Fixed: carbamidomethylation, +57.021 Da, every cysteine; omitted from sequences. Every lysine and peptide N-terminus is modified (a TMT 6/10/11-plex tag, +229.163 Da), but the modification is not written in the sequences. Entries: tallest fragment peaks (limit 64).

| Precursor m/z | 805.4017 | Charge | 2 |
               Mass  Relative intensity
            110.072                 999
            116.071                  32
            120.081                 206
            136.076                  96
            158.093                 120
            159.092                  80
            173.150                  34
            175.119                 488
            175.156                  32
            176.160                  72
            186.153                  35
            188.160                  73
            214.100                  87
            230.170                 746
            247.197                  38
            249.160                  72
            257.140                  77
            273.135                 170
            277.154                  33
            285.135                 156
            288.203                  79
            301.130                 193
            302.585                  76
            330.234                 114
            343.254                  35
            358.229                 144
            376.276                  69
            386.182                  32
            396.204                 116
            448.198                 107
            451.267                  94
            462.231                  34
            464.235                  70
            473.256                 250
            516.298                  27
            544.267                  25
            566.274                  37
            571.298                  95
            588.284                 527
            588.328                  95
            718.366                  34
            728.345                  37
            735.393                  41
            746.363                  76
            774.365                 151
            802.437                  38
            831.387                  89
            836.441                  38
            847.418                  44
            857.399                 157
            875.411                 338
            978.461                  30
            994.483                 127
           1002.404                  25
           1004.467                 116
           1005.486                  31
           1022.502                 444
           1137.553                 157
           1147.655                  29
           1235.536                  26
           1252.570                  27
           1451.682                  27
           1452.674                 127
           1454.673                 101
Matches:
#1 QDDWTFHYLR - 0.99
Modifications: only the fixed ones | Calculated mass: 1608.7888 Da | Mass error: +0.0 ppm | Intensity explained: 76% | Bond coverage: 9 of 9 | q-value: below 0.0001 | Source protein: NADH dehydrogenase [ubiquinone] 1 alpha subcomplex subunit 10, mitochondrial (Ndufa10, Q99LC3) | Order not shown by the fragments: none
Matched peaks: 175.12 = y1, 288.20 = y2, 451.27 = y3, 588.33 = y4, 735.39 = y5, 836.44 = y6, 1137.55 = y8, 1252.57 = y9, 358.23 = b1, 473.26 = b2, 588.28 = b3, 774.37 = b4, 875.41 = b5, 158.09 = y1-NH3, 571.30 = y4-NH3, 718.37 = y5-NH3, 1005.49 = y7-NH3, 1235.54 = y9-NH3, 857.40 = b5-H2O, 1004.47 = b6-H2O, 330.23 = a1, 746.36 = a4, 847.42 = a5, 249.16 = internal YL-CO, 257.14 = internal FH-CO, 273.14 = internal HY-CO, 277.15 = internal YL, 285.14 = internal FH, 301.13 = internal HY, 386.18 = internal TFH, 448.20 = internal FHY, 110.07 = H immonium, 120.08 = F immonium, 136.08 = Y immonium, 159.09 = W immonium, 230.17 = whole tag

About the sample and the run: Sample from Mus musculus. Recorded for this sample: material: skeletal muscle. Digestion enzyme: trypsin. The instrument was Q Exactive HF.